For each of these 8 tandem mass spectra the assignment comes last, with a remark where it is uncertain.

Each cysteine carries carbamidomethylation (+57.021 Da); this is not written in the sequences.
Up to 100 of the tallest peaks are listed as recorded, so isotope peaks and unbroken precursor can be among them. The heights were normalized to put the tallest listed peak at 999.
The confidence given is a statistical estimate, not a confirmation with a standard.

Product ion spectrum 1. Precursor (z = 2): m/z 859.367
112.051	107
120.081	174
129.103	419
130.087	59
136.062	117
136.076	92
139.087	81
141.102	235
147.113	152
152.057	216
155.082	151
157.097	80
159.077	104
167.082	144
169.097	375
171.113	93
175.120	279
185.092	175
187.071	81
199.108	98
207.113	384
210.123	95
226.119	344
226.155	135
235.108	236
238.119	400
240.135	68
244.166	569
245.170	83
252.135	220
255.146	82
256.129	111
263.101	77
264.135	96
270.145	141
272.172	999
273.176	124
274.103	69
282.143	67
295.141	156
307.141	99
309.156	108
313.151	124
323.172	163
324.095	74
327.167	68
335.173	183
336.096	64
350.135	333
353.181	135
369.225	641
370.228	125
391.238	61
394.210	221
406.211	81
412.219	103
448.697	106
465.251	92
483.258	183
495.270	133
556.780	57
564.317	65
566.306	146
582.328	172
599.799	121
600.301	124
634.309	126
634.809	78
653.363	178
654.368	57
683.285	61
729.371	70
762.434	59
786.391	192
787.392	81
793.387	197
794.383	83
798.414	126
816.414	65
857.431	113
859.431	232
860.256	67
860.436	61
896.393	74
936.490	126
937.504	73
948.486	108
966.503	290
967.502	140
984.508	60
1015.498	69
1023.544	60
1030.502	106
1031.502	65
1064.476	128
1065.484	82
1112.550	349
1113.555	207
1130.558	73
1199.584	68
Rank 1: SFDASPGTAGYAGS[Phospho]PPR (firm)
Source protein: Sterol 3-beta-glucosyltransferase (apg-12, Q7S1I0); Species: Neurospora crassa; Residues the ladder does not order: S1-F2, A4-S14
Marked peaks:
- immonium F, 120.081
- immonium Y, 136.076
- y1, 175.120
- a2, 207.113
- b2, 235.108
- int ASP-H2O, 238.119
- y2-NH3, 255.146
- int ASP, 256.129
- y2, 272.172
- y2 iso1, 273.176
- int DAS, 274.103
- int ASPG, 313.151
- int PGTA, 327.167
- b3, 350.135
- y3, 369.225
- y3 iso1, 370.228
- y5-H3PO4, 495.270
- y12-H3PO4^2+, 556.780
- y6-H3PO4, 566.306
- y7-H3PO4, 729.371
- y8-H3PO4, 786.391
- y8-H3PO4 iso1, 787.392
- y9-H3PO4, 857.431
- y11-H3PO4, 1015.498
- y12-H3PO4, 1112.550
- y12-H3PO4 iso1, 1113.555
- y13-H3PO4, 1199.584

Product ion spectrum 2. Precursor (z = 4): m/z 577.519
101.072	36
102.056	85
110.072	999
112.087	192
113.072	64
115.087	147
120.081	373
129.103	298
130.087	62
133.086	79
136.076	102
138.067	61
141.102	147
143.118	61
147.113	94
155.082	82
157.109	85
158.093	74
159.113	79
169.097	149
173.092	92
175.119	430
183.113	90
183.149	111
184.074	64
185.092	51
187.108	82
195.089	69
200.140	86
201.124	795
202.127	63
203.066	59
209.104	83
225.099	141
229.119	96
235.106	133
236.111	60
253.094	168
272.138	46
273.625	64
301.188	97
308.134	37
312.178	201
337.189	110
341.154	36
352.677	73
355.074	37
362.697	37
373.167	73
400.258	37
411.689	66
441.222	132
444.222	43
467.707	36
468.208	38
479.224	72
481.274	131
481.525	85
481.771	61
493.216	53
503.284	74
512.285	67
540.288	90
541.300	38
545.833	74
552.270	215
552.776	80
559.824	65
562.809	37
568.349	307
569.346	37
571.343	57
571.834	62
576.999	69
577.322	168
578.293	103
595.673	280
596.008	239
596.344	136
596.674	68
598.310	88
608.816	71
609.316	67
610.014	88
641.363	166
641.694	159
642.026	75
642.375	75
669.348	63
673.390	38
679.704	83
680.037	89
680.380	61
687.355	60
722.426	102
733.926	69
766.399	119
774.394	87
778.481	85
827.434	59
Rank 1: RRLS[Phospho]NDYVPSDSAPATGQHR (good)
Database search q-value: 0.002; Source protein: SET-8 (set-8, Q7SE87); Species: Neurospora crassa; Residues the ladder does not order: L3-D6, V8-A13, T16-Q18
Marked peaks:
- immonium Q, 101.072
- immonium H, 110.072
- immonium R-NH3, 112.087
- immonium Y, 136.076
- b2^2+, 157.109
- y1-NH3, 158.093
- y1, 175.119
- y2, 312.178
- b6-H3PO4^2+, 362.697
- b6^2+, 411.689
- b7-H3PO4^2+, 444.222
- b7^2+, 493.216
- y5, 598.310
- y6, 669.348
- y7, 766.399

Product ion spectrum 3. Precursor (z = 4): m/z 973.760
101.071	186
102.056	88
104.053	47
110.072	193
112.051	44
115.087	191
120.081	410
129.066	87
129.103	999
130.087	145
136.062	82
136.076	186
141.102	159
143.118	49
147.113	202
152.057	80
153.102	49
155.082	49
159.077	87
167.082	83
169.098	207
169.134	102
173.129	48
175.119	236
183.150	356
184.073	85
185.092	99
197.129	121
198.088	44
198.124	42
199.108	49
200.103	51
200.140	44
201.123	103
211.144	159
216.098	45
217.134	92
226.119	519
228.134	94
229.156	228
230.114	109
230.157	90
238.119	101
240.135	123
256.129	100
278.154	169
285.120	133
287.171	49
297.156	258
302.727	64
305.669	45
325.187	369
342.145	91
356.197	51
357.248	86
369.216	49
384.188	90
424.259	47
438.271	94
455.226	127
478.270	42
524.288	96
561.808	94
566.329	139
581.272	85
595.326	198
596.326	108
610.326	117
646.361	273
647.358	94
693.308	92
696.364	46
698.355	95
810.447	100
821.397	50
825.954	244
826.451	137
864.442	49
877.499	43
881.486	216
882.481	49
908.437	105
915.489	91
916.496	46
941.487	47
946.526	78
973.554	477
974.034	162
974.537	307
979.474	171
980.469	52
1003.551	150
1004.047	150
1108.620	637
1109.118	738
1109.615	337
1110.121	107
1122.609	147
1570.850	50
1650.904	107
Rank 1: SAKPS[Phospho]PFLAPQASGSAVPINLQPGRPGIASPATPASLMK (good)
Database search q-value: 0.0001; Source protein: Phosphorus acquisition-controlling protein (nuc-1, P20824); Species: Neurospora crassa; Residues the ladder does not order: S1-A2, P4-L8, P10-V17, P18-I19, L21-Q22, P23-S30, P31-T33, P34-A35, S36-L37
Marked peaks:
- immonium Q, 101.071
- immonium M, 104.053
- immonium F, 120.081
- y1-H2O, 129.103
- y1-NH3, 130.087
- y1, 147.113
- b2, 159.077
- int ASG-H2O, 198.088
- int ASG, 216.098
- int ASP-H2O, 238.119
- int ASP, 256.129
- y2, 278.154
- b3, 287.171
- int APQ, 297.156
- int PIN, 325.187
- int IASP, 369.216
- int PQAS, 384.188
- int VPIN, 424.259
- int PINL, 438.271
- y4, 478.270
- int PINLQ, 566.329
- y6, 646.361
- b8-H3PO4, 810.447
- y17^2+, 825.954
- y17^2+ iso1, 826.451
- b9-H3PO4, 881.486
- b8, 908.437
- y9, 915.489
- y9 iso1, 916.496
- y19^2+, 946.526
- b9, 979.474
- b9 iso1, 980.469
- y20^2+, 1003.551
- y20^2+ iso1, 1004.047
- y22^2+, 1108.620
- y22^2+ iso1, 1109.118
- y22^2+ iso2, 1109.615
- y22^2+ iso3, 1110.121
- y17, 1650.904

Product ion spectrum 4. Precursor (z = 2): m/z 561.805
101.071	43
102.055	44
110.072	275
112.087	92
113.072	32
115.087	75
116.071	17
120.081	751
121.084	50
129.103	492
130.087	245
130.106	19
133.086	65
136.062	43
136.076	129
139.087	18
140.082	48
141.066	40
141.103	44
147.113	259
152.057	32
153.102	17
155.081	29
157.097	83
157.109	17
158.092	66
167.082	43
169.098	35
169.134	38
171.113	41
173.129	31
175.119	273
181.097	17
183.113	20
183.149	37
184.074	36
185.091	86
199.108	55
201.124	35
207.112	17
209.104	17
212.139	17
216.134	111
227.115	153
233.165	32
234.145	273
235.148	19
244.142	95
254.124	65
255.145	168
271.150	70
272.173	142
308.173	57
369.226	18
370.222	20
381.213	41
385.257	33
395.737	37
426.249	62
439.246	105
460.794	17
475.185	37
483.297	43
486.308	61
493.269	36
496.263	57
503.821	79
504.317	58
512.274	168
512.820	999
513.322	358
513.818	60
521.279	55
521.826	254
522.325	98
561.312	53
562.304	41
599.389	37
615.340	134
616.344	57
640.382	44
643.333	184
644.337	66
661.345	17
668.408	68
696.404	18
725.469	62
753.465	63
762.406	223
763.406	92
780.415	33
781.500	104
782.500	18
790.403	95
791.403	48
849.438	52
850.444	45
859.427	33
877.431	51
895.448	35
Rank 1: SRLS[Phospho]LTLPR (firm)
Source protein: Phospholipid-transporting ATPase (NCU03592, Q7S7W1); Species: Neurospora crassa; Residues the ladder does not order: S1-R2, L3-S4
Marked peaks:
- immonium R-NH3, 112.087
- y1-H2O, 157.109
- y1-NH3, 158.092
- y1, 175.119
- b2-NH3, 227.115
- b2, 244.142
- y2-NH3, 255.145
- y2, 272.173
- y3, 385.257
- b4-H3PO4, 426.249
- y4, 486.308
- parent-H3PO4^2+, 512.820
- parent-H3PO4^2+ iso1, 513.322
- y5, 599.389
- b6-H3PO4, 640.382
- y6-H3PO4, 668.408
- b7-H3PO4, 753.465
- y7-H3PO4, 781.500
- y7-H3PO4 iso1, 782.500

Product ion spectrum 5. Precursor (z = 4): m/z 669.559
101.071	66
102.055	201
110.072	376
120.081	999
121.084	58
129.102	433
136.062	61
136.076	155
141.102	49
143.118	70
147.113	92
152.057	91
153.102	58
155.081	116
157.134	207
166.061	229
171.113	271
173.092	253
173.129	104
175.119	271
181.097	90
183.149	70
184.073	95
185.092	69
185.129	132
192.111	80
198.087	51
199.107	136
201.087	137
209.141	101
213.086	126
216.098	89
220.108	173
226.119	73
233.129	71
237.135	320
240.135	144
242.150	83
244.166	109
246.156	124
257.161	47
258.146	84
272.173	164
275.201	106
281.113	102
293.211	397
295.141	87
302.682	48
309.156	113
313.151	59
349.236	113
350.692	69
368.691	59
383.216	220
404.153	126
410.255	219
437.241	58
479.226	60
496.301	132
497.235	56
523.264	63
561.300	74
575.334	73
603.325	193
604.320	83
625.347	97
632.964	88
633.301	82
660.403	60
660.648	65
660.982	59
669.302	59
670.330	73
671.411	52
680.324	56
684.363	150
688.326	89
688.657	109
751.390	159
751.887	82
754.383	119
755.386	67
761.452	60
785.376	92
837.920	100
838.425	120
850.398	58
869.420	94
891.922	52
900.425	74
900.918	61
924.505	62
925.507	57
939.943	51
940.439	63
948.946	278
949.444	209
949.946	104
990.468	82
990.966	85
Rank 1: IAPTNTT[Phospho]PTEGRGPAFDDEELHAR (good)
Source protein: Kelch domain-containing protein-containing protein (pod-4, Q7SG00); Species: Neurospora crassa; Residues the ladder does not order: I1-A2, P3-T7, T9-E10, G11-D17
Marked peaks:
- immonium E, 102.055
- immonium H, 110.072
- immonium F, 120.081
- immonium F iso1, 121.084
- a2, 157.134
- y1, 175.119
- b2, 185.129
- y3^2+, 192.111
- int GPA, 226.119
- y2, 246.156
- int PTN-H2O, 295.141
- int PTN, 313.151
- y6-H2O^2+, 368.691
- y3, 383.216
- y4, 496.301
- y5, 625.347
- y17^3+, 632.964
- y17^3+ iso1, 633.301
- y6, 754.383
- y6 iso1, 755.386
- y14^2+, 785.376
- y7, 869.420
- y16^2+, 900.425
- y17-H2O^2+, 939.943
- y17-H2O^2+ iso1, 940.439
- y17^2+, 948.946
- y17^2+ iso1, 949.444
- y17^2+ iso2, 949.946
- y18-H3PO4^2+, 990.468
- y18-H3PO4^2+ iso1, 990.966

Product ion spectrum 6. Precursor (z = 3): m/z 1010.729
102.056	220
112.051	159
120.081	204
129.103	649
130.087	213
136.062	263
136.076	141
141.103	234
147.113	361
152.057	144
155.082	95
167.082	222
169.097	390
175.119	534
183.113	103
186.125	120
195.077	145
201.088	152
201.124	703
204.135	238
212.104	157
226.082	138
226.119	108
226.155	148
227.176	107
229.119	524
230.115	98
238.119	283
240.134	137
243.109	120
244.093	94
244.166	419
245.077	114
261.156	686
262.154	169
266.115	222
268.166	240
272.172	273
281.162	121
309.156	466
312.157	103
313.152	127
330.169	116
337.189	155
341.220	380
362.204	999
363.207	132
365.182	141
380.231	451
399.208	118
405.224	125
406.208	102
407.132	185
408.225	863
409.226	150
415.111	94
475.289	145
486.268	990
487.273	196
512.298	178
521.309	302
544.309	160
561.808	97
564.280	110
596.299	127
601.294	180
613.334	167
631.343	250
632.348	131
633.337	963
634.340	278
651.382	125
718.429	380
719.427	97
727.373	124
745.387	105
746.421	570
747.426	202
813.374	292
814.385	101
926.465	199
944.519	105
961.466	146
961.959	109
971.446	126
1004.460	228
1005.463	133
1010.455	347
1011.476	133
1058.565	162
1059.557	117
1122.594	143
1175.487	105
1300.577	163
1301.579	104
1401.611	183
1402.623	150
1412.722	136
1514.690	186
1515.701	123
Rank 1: VETFRIPTNEDS[Phospho]DDDEDENSS[Phospho]ITGGK (fair); else VETFRIPTNEDS[Phospho]DDDEDENS[Phospho]SITGGK (speculative)
Source protein: WD repeat-containing protein jip5 (jip5, Q7S4F7); Species: Neurospora crassa
Marked peaks, taking the likeliest candidate:
- immonium E, 102.056
- immonium F, 120.081
- y1-H2O, 129.103
- y1-NH3, 130.087
- y1, 147.113
- y2-H2O, 186.125
- a2, 201.124
- y2, 204.135
- b2, 229.119
- y3, 261.156
- b3-H2O, 312.157
- int PTN, 313.152
- b3, 330.169
- y4, 362.204
- y4 iso1, 363.207
- int TFR, 405.224
- y5, 475.289
- y6-H3PO4, 544.309
- y7-H3PO4, 631.343
- y7-H3PO4 iso1, 632.348
- b5, 633.337
- b5 iso1, 634.340
- a6, 718.429
- a6 iso1, 719.427
- y8-H3PO4, 745.387
- b6, 746.421
- b6 iso1, 747.426
- b8, 944.519
- b9, 1058.565

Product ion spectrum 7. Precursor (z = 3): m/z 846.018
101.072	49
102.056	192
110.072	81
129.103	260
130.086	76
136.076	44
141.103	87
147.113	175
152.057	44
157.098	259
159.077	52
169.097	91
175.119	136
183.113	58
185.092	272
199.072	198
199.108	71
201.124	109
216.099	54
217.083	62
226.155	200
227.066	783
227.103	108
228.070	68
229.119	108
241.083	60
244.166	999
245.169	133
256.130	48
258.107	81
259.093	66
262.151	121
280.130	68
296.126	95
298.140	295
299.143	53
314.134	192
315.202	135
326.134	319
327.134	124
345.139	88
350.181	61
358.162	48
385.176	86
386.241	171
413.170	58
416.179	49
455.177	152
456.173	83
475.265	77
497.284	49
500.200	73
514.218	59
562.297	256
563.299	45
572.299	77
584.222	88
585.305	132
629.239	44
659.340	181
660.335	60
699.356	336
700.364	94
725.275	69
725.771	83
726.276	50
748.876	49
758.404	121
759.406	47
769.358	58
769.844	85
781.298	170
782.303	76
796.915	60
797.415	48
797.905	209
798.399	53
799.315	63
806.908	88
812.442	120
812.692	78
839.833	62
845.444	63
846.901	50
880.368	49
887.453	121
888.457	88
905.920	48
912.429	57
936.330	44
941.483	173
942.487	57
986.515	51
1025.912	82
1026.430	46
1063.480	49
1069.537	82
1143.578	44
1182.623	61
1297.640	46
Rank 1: SPEADEAS[Phospho]DQEDLQEIHSNVSR (firm)
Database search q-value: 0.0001; Source protein: DUF6604 domain-containing protein (NCU00400, Q7RYR0); Species: Neurospora crassa; Residues the ladder does not order: S1-P2, A7-E11, N19-V20
Marked peaks:
- immonium Q, 101.072
- immonium E, 102.056
- immonium H, 110.072
- a2, 157.098
- y1, 175.119
- b2, 185.092
- y2, 262.151
- int PEA-H2O, 280.130
- b3-H2O, 296.126
- int PEA, 298.140
- int PEA iso1, 299.143
- b3, 314.134
- y6^2+, 350.181
- int EDL, 358.162
- b4, 385.176
- int PEAD, 413.170
- y4, 475.265
- b5, 500.200
- y5, 562.297
- y5 iso1, 563.299
- b6, 629.239
- y6, 699.356
- y6 iso1, 700.364
- y13-NH3^2+, 769.358
- y7, 812.442
- y8, 941.483
- y8 iso1, 942.487
- y9, 1069.537
- y10, 1182.623
- y11, 1297.640

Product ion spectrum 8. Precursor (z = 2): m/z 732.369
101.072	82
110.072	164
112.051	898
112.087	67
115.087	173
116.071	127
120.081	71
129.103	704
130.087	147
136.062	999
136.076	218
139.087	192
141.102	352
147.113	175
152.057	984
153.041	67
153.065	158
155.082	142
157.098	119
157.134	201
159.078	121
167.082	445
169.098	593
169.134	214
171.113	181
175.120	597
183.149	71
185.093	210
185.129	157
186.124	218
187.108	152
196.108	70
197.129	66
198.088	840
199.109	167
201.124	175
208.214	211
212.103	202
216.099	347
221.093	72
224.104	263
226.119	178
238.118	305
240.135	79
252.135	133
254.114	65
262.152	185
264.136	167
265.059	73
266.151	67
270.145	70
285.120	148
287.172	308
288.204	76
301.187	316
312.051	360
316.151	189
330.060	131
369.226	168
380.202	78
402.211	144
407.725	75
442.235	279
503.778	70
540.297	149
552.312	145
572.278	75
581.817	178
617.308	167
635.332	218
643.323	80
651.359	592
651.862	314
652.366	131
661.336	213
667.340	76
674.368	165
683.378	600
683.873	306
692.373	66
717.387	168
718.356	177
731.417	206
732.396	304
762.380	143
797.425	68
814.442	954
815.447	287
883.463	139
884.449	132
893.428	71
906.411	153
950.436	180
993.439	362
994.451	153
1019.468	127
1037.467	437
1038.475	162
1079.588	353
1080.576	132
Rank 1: KGTPVS[Phospho]PPLSSTGR (good)
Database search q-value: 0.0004; Source protein: BZIP domain-containing protein (NCU03905, F5HEL0); Species: Neurospora crassa; Residues the ladder does not order: K1-G2, P4-S6, P8-G13
Marked peaks:
- immonium R-NH3, 112.087
- b2-NH3, 169.098
- y1, 175.120
- b2, 186.124
- b3-NH3, 270.145
- b3, 287.172
- y4-H2O, 402.211
- y8^2+, 407.725
- y9-H3PO4^2+, 442.235
- y11-H3PO4^2+, 540.297
- b6-H3PO4, 552.312
- parent-H3PO4^2+, 683.378
- y7, 717.387
- y8, 814.442
- y8 iso1, 815.447
- y9-H3PO4, 883.463
- y11-H3PO4, 1079.588

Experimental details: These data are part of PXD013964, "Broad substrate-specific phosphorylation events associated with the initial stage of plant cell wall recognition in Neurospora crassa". Species: Neurospora crassa. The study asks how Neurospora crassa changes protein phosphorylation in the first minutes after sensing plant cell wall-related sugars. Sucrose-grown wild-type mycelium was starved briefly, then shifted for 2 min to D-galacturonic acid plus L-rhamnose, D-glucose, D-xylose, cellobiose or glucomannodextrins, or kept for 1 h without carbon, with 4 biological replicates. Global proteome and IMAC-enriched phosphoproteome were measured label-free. Proteolytic enzyme: trypsin. MS instrument: Q Exactive.